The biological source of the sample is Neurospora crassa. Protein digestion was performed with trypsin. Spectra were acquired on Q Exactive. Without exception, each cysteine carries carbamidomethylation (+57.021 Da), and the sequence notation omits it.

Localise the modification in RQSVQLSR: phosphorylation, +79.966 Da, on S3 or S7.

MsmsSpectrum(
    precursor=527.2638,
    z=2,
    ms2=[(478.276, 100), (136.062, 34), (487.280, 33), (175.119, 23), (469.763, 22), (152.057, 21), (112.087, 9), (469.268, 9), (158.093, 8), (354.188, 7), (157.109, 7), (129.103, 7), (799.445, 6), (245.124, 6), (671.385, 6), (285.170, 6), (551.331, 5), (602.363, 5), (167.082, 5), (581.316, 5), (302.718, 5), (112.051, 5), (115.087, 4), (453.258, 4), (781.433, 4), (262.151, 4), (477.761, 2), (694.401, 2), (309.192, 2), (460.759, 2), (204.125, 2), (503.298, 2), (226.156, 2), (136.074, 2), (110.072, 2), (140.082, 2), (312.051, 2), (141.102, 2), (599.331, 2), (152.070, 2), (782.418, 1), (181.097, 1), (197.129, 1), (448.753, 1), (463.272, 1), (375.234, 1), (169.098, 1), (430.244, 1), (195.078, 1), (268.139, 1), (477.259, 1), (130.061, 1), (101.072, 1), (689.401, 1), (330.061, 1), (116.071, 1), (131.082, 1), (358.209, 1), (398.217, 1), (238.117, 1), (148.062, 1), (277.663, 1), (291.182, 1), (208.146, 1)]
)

The site of modification is S3; the peptide is RQS(+79.97)VQLSR. Ion evidence (y2 at 262.151, y4 at 503.298 and y5 at 602.363) fits S3, not S7.

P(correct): 99%
Ion assignments: 101.072 imm(Q), 112.087 imm(R-NH3), 157.109 y1-H2O, 158.093 y1-NH3, 175.119 y1, 245.124 y2-NH3, 262.151 y2, 268.139 b2-NH3, 285.170 b2, 354.188 b3-H3PO4, 358.209 y3-NH3, 375.234 y3, 453.258 b4-H3PO4, 478.276 prec-H3PO4++, 503.298 y4, 581.316 b5-H3PO4, 602.363 y5, 671.385 y6-H3PO4, 694.401 b6-H3PO4, 781.433 b7-H3PO4, 799.445 y7-H3PO4